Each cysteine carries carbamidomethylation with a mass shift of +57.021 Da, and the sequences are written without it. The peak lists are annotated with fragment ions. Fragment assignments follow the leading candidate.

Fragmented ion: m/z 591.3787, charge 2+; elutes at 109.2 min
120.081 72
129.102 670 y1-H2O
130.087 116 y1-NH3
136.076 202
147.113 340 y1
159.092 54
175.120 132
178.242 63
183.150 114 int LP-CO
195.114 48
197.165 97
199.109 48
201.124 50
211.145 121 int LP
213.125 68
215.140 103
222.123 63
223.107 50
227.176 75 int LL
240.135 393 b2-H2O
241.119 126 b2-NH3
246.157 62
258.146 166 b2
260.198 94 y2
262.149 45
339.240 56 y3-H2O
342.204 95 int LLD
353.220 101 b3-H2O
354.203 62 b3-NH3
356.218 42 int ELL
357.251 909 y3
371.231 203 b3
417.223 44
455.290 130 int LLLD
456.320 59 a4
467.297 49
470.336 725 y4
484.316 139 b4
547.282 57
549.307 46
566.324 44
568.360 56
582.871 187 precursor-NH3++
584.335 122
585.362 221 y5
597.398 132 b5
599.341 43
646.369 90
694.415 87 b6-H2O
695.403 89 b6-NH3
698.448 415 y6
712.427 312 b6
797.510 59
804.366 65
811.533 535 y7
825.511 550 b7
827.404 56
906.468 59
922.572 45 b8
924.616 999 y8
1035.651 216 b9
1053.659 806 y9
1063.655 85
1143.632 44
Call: KELLLDLPIK, probability 99%
Explained intensity: 82%
Bonds covered: 9 of 9
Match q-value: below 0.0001
Measured neutral mass: 1180.743 Da

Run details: The material is from Caenorhabditis elegans. Sample conditions: material: whole body; genotype: wild type; treatment: Escherichia coli OP50 (control); time: 12 h post L4 (young adult); medium: peptone-free medium plates. The peptides result from digestion with trypsin. Mass spectrometer Orbitrap Fusion Lumos, fragmentation HCD.